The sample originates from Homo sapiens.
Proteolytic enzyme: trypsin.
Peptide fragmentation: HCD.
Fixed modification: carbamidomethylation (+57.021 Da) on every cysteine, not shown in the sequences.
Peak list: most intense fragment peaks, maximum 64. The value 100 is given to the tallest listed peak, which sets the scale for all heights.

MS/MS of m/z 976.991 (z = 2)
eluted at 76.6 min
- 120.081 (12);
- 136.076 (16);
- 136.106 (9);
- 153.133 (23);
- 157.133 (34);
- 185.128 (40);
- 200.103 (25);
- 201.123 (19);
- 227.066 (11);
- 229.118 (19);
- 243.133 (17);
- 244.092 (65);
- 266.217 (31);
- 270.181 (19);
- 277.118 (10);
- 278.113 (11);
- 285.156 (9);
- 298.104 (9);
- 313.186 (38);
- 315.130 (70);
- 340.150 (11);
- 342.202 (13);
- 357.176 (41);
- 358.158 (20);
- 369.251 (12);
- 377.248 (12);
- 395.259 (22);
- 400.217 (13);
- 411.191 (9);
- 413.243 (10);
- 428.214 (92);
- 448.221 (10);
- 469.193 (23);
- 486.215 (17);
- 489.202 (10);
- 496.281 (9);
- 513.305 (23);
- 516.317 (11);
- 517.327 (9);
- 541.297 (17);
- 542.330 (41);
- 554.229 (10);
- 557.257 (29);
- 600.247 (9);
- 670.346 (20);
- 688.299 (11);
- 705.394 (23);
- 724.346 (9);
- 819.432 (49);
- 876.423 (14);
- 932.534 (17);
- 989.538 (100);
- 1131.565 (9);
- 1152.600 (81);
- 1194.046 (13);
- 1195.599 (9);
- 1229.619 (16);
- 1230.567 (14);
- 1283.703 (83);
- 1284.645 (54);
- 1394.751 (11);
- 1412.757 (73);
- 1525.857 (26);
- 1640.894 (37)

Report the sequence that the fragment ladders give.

The precursor, m/z 976.991 with charge state 2+, has neutral mass 1951.967 Da.

Start at 19.018 (water plus a proton) and follow the y series from the C-terminus:
y1 153.133: +134.115 = K(+6.02)
y2 266.217: +113.084 = L/I
y3 395.259: +129.042 = E
y4 542.330: +147.071 = F
y5 705.394: +163.064 = Y
y6 819.432: +114.038 = N
y8 989.538: +170.106 = possibly A + V, or G + L/I (order not shown)
y9 1152.600: +163.062 = Y
Delta mass, final y ion to intact peptide (MH+): 800.37 = a gap of unknown composition

b series read N-terminus first; origin at a proton (1.007):
b2 185.128: +184.121 = possibly A + L/I (order not shown)
b3 313.186: +128.058 = Q
b4 428.214: +115.028 = D
b5 541.297: +113.083 = L/I
b6 670.346: +129.049 = E

b 670.346 plus y 1152.600 differs from the neutral mass plus two protons by 131.04 = M

These steps get as far as {184.121}QDLEMY{170.106}NYFELK[+6.0201], leaving the gaps open. Read L as L or I.

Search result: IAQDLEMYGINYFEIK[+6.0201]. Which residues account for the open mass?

184.121: IA, 184.121 by calculation
170.106: GI, 170.106 by calculation
The peptide's calculated mass is 1951.970 Da.

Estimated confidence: very strong
Matched peaks: 120.081 = imm. F, 136.076 = imm. Y, 136.106 = y1-NH3, 153.133 = y1, 157.133 = a2, 185.128 = b2, 200.103 = int. AQ, 201.123 = int. DL-CO, 229.118 = int. DL, 243.133 = int. LE, 244.092 = int. QD, 266.217 = y2, 277.118 = int. FE, 278.113 = int. NY, 285.156 = int. GIN, 313.186 = b3, 315.130 = int. AQD, 340.150 = int. DLE-H2O, 357.176 = int. QDL, 358.158 = int. DLE, 377.248 = y3-H2O, 395.259 = y3, 400.217 = a4, 411.191 = b4-NH3, 428.214 = b4, 448.221 = int. YGIN, 486.215 = int. QDLE, 489.202 = int. DLEM, 513.305 = a5, 541.297 = b5, 542.330 = y4, 554.229 = int. NYFE, 670.346 = b6, 705.394 = y5, 819.432 = y6, 876.423 = y14-NH3++, 989.538 = y8, 1152.600 = y9